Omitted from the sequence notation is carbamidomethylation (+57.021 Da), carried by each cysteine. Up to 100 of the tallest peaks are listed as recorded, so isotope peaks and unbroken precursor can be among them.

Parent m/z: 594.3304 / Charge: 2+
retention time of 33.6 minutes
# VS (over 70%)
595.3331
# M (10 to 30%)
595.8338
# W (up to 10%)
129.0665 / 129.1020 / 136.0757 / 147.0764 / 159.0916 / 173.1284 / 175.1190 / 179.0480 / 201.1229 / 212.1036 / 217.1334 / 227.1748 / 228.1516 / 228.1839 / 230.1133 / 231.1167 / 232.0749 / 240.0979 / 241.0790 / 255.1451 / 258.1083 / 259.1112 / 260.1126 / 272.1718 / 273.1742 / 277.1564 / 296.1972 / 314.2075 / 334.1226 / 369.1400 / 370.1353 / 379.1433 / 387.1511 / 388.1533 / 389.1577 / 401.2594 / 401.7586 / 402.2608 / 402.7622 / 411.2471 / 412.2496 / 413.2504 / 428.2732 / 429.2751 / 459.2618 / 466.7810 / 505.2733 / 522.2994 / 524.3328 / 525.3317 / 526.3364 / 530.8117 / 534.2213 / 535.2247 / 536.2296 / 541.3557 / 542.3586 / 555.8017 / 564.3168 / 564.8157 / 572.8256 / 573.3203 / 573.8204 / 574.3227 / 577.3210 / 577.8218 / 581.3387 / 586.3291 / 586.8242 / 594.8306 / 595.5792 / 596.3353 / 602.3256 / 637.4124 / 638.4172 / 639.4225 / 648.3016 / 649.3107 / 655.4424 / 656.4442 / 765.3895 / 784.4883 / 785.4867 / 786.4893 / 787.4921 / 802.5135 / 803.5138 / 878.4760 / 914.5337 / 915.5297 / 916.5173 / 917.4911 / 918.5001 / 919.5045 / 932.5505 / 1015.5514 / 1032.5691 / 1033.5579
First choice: [Formyl]-TQEFLLRPR (90%)
Share of listed intensity explained: 9% | Bond coverage: 7 of 8 | From protein: Jacalin-type lectin domain-containing protein (A0A3Q2GVZ5) | Protein positions: 73-81 | Organism: Equus caballus | Neutral mass: 1186.646 Da
Interpreted peaks: 258.1083 (b2); 387.1511 (b3); 272.1718 (y2); 524.3328 (y4-NH3); 240.0979 (b2-H2O); 175.1190 (y1); 411.2471 (y3-NH3); 259.1112 (b2 13C); 637.4124 (y5-NH3); 534.2213 (b4); 255.1451 (y2-NH3); 401.2594 (y6²⁺); 369.1400 (b3-H2O); 230.1133 (a2); 784.4883 (y6-NH3); 428.2732 (y3); 541.3557 (y4); 260.1126 (b2 13C2); 241.0790 (b2-NH3)

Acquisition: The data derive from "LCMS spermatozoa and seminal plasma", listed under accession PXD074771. Sample source (organism): Equus caballus. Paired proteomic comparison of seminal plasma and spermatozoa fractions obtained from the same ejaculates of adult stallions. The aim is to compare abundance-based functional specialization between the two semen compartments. Ejaculates separated into seminal plasma and sperm pellet; proteins digested and analysed by Vanquish nanoLC with Orbitrap Exploris 240 in DDA mode; Sequest HT search against horse UniProt proteome, 1% FDR. Experimental condition: material: seminal plasma. Protein cleavage by trypsin. The experiment used HCD for fragmentation.